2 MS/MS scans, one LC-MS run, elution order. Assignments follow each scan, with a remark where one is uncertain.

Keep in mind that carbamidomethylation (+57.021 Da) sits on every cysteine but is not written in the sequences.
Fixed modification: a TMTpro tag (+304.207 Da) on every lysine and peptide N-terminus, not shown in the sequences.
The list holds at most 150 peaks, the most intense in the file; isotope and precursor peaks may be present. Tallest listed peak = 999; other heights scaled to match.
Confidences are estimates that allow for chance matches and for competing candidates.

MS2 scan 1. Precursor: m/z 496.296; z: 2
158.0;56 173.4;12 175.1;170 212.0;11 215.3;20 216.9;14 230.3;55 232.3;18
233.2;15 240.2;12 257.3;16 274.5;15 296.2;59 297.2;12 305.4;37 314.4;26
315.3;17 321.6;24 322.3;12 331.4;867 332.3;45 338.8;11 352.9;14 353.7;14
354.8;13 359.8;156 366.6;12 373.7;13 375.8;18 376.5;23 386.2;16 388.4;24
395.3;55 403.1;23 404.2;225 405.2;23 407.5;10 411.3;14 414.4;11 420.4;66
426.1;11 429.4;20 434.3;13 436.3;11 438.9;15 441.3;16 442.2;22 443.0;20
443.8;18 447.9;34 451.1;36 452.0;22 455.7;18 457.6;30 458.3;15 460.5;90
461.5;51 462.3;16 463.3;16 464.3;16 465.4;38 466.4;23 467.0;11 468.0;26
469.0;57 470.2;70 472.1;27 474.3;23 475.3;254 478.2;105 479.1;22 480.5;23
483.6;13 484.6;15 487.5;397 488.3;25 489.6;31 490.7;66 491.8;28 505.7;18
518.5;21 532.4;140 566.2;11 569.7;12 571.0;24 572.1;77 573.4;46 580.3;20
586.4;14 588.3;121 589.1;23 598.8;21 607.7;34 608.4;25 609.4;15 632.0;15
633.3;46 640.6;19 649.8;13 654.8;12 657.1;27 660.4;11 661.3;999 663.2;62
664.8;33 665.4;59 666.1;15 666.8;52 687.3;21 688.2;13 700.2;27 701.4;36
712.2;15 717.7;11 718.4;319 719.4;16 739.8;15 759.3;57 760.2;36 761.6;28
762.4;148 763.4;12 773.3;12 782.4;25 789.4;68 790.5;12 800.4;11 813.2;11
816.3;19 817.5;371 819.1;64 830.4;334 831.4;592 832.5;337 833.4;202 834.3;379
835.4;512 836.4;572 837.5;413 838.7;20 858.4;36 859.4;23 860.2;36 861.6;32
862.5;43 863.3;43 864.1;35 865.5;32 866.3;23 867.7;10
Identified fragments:
- y1, 175.1
- y3, 331.4
- b2, 475.3
- b3, 532.4
- b4, 661.3
- b6, 817.5
- y4-18, 442.2
- precursor-18^2, 487.5
Sequence: IGGEVGR
Assignment confidence: 25%
Measured neutral mass: 990.577 Da

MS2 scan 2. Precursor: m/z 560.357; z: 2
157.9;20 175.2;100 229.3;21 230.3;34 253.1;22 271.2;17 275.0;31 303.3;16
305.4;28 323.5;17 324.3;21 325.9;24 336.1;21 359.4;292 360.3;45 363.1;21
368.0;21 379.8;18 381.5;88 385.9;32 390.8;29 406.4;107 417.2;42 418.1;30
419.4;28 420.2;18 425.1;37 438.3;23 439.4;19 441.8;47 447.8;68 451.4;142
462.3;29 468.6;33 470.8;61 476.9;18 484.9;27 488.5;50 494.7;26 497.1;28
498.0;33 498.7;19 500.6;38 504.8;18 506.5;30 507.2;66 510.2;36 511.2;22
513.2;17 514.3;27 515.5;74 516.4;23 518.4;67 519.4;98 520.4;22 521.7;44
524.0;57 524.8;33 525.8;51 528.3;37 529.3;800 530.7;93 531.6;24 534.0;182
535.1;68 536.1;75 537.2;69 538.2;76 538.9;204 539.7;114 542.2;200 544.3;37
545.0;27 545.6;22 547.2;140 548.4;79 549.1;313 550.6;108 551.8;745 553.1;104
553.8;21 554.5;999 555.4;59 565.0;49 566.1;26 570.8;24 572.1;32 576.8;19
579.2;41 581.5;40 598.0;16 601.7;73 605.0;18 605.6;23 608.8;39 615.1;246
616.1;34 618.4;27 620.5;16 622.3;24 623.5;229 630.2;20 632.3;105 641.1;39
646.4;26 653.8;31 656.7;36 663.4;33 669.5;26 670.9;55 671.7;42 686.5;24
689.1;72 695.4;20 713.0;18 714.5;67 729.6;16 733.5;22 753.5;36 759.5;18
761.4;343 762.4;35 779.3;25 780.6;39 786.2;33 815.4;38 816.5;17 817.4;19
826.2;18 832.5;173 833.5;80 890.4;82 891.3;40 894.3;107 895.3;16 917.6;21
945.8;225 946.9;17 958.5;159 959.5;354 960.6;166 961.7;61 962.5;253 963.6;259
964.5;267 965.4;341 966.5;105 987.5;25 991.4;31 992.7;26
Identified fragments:
- y1, 175.2
- y3, 359.4
- y6, 714.5
- b1, 406.4
- b2, 519.4
- b3, 632.3
- b4, 761.4
- b6, 945.8
- precursor-18^2, 551.8
- y3+i, 360.3
- b2+i, 520.4
- b4+i, 762.4
- b6+i, 946.9
Sequence: TLLELAR
Assignment confidence: 15%
Alternatives: TILELAR, probability 15%
Mass alone cannot separate the I and L versions.
Measured neutral mass: 1118.699 Da

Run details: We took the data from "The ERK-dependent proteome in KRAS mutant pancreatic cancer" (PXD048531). The sample analysed here came from Homo sapiens. Conditions of this sample: material: cultured cells; health: pancreatic ductal adenocarcinoma (KRAS mutant); extract: total peptides (global proteome); multiplexed conditions: SCH772984 1 uM vs vehicle (DMSO), 1 h and 24 h; fraction: 8. The proteins underwent trypsin digestion. Data were collected with CID fragmentation on Orbitrap Fusion Lumos. Expect fragment mass errors of up to 0.5 m/z.